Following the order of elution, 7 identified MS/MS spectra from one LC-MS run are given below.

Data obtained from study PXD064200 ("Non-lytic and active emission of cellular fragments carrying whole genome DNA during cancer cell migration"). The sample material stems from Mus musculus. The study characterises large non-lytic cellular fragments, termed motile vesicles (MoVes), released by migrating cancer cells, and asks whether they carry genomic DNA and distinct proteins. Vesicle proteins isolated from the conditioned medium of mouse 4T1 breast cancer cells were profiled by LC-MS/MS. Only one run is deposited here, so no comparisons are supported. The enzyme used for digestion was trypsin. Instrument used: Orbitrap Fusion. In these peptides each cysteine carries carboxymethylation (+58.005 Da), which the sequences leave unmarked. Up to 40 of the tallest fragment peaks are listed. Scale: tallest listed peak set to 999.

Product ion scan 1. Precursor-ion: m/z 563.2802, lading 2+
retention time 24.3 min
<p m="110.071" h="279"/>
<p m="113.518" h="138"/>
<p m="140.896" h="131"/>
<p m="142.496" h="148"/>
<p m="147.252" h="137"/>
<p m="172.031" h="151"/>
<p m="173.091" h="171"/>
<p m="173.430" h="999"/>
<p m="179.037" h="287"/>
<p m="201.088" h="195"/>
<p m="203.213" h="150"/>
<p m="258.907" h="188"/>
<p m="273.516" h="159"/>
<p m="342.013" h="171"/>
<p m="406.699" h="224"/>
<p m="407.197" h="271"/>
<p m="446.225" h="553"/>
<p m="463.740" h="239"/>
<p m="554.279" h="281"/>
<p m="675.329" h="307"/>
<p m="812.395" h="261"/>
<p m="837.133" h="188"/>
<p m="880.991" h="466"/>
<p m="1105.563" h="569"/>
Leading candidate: AEIHTQPSDK (highly likely, 90%)
Share of listed intensity explained: 34% | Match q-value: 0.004 | Residues whose order the peaks leave open: A1-E2, T5-Q6, P7-K10
Fragment matches: 110.071 -> imm H, 173.091 -> a2, 201.088 -> b2, 406.699 -> y7(2+), 446.225 -> y4, 554.279 -> p-H2O(2+), 675.329 -> y6, 812.395 -> y7

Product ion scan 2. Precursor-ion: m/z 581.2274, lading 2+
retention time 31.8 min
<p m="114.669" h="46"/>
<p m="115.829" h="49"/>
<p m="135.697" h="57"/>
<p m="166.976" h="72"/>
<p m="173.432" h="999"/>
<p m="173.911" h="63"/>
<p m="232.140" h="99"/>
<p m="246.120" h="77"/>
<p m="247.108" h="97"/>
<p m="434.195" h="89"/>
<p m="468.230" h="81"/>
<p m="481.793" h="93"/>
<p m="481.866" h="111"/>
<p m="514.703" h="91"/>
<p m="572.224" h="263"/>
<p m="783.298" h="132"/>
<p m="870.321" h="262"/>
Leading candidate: QYSSCTSDGR (highly likely, 90%)
Share of listed intensity explained: 32% | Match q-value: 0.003 | Residues whose order the peaks leave open: Q1-Y2, S4-T6, S7-D8, G9-R10
Fragment matches: 232.140 -> y2, 434.195 -> y4, 572.224 -> p-H2O(2+), 783.298 -> y7, 870.321 -> y8

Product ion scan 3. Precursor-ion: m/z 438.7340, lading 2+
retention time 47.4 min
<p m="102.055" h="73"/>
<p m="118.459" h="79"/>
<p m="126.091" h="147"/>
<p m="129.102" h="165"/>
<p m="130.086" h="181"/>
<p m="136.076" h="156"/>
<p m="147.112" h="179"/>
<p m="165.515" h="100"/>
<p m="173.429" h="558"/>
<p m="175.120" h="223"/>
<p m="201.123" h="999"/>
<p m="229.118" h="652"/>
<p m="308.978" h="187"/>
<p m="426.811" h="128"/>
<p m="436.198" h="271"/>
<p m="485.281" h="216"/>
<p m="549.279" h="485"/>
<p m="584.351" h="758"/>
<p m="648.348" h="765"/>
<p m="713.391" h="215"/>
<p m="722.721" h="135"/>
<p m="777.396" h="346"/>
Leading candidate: VEVLM[+15.9949]NR (almost certain, 99%)
Share of listed intensity explained: 71% | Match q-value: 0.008 | Residues whose order the peaks leave open: M5-N6
Fragment matches: 102.055 -> imm E, 175.120 -> y1, 201.123 -> a2, 229.118 -> b2, 436.198 -> y3, 485.281 -> y4-CH4SO, 549.279 -> y4, 584.351 -> y5-CH4SO, 648.348 -> y5, 713.391 -> y6-CH4SO, 777.396 -> y6

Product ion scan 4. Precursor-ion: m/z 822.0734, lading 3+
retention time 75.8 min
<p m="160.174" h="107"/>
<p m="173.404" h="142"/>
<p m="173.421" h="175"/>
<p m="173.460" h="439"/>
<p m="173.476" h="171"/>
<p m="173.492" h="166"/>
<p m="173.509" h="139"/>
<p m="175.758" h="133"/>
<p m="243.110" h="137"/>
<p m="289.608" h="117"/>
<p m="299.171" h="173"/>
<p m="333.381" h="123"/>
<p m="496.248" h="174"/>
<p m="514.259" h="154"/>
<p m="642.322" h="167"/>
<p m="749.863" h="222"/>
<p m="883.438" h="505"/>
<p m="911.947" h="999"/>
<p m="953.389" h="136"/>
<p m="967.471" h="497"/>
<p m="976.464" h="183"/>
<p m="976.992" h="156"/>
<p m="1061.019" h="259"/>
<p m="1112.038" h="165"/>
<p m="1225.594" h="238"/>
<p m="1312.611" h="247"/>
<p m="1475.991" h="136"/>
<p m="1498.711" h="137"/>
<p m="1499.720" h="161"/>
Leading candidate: GGQTGLQGPGLSVSGPQGHLESESGK (highly likely, 90%)
Share of listed intensity explained: 62% | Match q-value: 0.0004 | Residues whose order the peaks leave open: G1-Q3, G5-L6, P9-L11, S12-V13, G15-K26
Fragment matches: 243.110 -> b3, 299.171 -> internal-GLQ, 496.248 -> b6-H2O, 514.259 -> b6, 642.322 -> b7, 749.863 -> y15(2+), 883.438 -> y18(2+), 911.947 -> y19(2+), 967.471 -> y20-NH3(2+), 1061.019 -> y22(2+), 1225.594 -> y12, 1312.611 -> y13, 1498.711 -> y15, 1499.720 -> y15 isotope

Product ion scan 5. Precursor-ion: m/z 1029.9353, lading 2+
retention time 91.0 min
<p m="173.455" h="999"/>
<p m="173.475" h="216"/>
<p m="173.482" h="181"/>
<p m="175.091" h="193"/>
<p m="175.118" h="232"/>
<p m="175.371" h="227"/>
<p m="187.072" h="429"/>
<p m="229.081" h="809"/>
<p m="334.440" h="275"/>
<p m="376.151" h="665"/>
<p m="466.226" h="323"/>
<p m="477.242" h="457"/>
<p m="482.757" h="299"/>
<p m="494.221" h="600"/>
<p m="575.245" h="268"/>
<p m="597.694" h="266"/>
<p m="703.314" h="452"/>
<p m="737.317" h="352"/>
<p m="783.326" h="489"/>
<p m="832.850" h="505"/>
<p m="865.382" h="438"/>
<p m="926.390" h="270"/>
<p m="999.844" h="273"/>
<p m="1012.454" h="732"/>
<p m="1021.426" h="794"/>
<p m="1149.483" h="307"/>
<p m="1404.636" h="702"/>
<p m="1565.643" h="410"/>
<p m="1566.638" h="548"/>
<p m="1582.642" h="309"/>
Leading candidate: [-17.0265]-QPGEVCGPTHFQCVSTNR (highly likely, 90%)
Share of listed intensity explained: 56% | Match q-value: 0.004 | Residues whose order the peaks leave open: Q1-E4, G7-H10, C13-V14, S15-N17
Fragment matches: 175.118 -> y1, 187.072 -> internal-GE, 466.226 -> a5, 477.242 -> y4, 494.221 -> b5, 737.317 -> y6, 783.326 -> y13(2+), 832.850 -> y14(2+), 865.382 -> y7, 1012.454 -> y8, 1021.426 -> p-NH3(2+), 1404.636 -> y12, 1565.643 -> y13, 1566.638 -> y13 isotope, 1582.642 -> b14

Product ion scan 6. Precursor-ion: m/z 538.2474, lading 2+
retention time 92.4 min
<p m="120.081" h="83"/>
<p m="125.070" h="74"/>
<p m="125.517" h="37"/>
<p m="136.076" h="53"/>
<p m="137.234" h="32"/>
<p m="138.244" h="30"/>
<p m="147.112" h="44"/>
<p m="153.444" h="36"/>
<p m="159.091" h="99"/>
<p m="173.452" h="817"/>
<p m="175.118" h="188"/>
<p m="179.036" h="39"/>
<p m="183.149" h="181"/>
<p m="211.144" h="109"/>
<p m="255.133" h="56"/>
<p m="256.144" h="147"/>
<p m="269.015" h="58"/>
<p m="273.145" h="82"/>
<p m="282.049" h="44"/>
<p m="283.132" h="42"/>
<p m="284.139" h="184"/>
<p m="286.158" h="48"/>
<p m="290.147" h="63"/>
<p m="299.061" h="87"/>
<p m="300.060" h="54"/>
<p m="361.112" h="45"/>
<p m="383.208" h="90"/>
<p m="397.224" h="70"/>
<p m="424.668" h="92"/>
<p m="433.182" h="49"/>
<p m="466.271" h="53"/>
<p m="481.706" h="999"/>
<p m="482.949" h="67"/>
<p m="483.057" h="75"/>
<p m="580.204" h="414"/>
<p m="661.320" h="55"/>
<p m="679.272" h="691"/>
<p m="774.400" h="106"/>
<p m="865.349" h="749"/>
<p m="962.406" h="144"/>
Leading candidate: LPWVCEDR (almost certain, 99%)
Share of listed intensity explained: 68% | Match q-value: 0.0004 | Residues whose order the peaks leave open: C5-E6
Fragment matches: 159.091 -> imm W, 175.118 -> y1, 183.149 -> a2, 211.144 -> b2, 256.144 -> internal-PW-CO, 284.139 -> internal-PW, 286.158 -> internal-WV, 290.147 -> y2, 383.208 -> internal-PWV, 397.224 -> b3, 424.668 -> y6-NH3(2+), 433.182 -> y6(2+), 481.706 -> y7(2+), 580.204 -> y4, 679.272 -> y5, 865.349 -> y6, 962.406 -> y7

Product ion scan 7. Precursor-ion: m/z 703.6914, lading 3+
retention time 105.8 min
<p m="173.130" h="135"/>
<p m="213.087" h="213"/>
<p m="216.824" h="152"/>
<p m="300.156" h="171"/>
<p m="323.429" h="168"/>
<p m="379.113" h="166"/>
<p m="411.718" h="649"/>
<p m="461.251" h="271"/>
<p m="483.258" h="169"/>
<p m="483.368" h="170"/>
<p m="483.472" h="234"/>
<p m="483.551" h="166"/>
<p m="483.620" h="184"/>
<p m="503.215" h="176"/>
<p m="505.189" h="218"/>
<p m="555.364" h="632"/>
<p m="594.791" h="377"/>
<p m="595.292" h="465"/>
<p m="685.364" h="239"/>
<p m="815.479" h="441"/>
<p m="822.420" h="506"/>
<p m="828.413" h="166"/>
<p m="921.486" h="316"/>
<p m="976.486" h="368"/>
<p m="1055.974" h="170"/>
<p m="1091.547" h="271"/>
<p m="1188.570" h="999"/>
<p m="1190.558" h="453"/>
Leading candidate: VTHSFLHVPDCPYPLLGR (highly likely, 90%)
Share of listed intensity explained: 65% | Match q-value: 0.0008 | Residues whose order the peaks leave open: V1-L6, P9-D10, P12-Y13, P14-R18
Fragment matches: 173.130 -> a2, 213.087 -> internal-PD, 411.718 -> b7(2+), 461.251 -> b8(2+), 555.364 -> y5, 594.791 -> y10(2+), 595.292 -> y10(2+) isotope, 685.364 -> b6, 815.479 -> y7, 822.420 -> b7, 921.486 -> b8, 976.486 -> y8, 1188.570 -> y10